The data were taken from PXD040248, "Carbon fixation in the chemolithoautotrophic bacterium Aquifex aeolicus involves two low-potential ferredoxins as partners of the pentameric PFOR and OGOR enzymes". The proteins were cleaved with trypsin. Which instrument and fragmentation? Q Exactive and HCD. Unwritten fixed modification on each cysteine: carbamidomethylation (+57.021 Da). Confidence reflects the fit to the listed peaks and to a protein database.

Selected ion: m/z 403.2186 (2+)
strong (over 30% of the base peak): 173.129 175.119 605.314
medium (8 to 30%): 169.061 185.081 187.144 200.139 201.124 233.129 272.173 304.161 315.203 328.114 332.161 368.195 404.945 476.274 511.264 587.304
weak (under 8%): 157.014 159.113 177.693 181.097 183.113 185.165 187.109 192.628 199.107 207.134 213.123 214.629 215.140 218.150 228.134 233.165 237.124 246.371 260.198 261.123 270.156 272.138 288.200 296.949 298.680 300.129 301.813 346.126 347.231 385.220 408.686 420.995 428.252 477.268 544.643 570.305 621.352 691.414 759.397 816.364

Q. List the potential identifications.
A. SIEESLK
Match probability: 90%
Runners-up: nothing close

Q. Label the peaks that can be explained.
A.
a2: 173.129
b2-H2O: 183.113
b2: 201.124
y2: 260.198
internal EES-H2O: 328.114
internal EES: 346.126
y3: 347.231
y4: 476.274
y5-H2O: 587.304
y5: 605.314

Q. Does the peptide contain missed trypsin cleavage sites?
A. None present.